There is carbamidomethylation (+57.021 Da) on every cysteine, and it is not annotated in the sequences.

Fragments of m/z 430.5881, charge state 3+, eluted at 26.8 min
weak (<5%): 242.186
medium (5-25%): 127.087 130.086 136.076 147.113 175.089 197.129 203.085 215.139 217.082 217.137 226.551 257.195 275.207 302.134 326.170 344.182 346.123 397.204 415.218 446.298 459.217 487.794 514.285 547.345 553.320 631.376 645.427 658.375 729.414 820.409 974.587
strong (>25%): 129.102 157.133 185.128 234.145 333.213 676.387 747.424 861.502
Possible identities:
- IAMISEEIKKK - high
Calculated mass: 1288.7425 Da
Precursor error: +0.0 ppm
Intensity explained: 38%
Bonds covered: 6 of 10
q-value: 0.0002
Protein match: Uridine kinase (Ferpe_0373, H9UAH0)
Residues: 278-288
Organism: Fervidobacterium pennivorans
Neutral mass: 1288.742 Da
Order not fixed by the main ion series: I1-A2, S5-E6, E7-K9
Peak identities:
mz,ion
129.102,y1-H2O
130.086,y1-NH3
147.113,y1
157.133,a2
185.128,b2
257.195,y2-H2O
275.207,y2
346.123,internal SEE
487.794,y8²⁺
553.320,y9²⁺
645.427,y5
861.502,y7
974.587,y8

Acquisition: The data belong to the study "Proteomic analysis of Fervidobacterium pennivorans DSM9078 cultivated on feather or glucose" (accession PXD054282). Sample: Fervidobacterium pennivorans DSM 9078. Proteins were digested with trypsin. The spectra were recorded on Orbitrap Exploris 480.